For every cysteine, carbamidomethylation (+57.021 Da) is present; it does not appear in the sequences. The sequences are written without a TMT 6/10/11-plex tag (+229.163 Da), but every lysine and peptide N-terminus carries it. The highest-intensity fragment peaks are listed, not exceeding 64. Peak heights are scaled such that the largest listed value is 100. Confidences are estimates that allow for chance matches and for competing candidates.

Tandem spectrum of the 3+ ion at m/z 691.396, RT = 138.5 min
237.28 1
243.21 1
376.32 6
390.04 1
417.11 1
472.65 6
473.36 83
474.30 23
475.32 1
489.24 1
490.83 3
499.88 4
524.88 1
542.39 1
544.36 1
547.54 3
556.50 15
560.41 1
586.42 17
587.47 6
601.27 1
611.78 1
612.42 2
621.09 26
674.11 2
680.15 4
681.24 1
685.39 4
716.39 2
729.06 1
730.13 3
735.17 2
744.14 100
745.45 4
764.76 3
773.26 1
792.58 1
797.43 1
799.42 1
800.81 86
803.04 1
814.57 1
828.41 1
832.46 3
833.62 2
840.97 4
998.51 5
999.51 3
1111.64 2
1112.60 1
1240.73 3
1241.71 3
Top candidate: LEEDGPQIEFVLPK
Confidence: firm
Modifications: only the fixed ones | Calculated monoisotopic mass: 2071.1607 Da | Share of listed intensity explained: 88% | Bonds covered: 6 of 13 | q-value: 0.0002 | Order not shown by the fragments: L1-Q7, F10-V11
Labelled peaks:
b11^2	744.14
y12^2 or b12^2	800.81
y2	473.36
b9^2	621.09
y2 M+1	474.30
y3	586.42
b8^2	556.50
y3 M+1	587.47
y1	376.32
b7	998.51
b7^2	499.88
a5	745.45
y5	832.46
b9	1240.73
b7-18^2	490.83
b7 M+1	999.51
b8-18^2	547.54
b9 M+1	1241.71
b8	1111.64
y5 M+1	833.62
b8 M+1	1112.60

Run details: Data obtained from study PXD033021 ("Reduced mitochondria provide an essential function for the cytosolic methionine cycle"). The sample analysed here came from Paratrimastix pyriformis. Recorded for this sample: material: cells; tmt channels: differential centrifugation subcellular fractions (LOPIT). The protease here was trypsin. Instrument used: Orbitrap Fusion. Fragmentation used: CID. Low-resolution MS/MS; allow 0.5 m/z on fragment masses.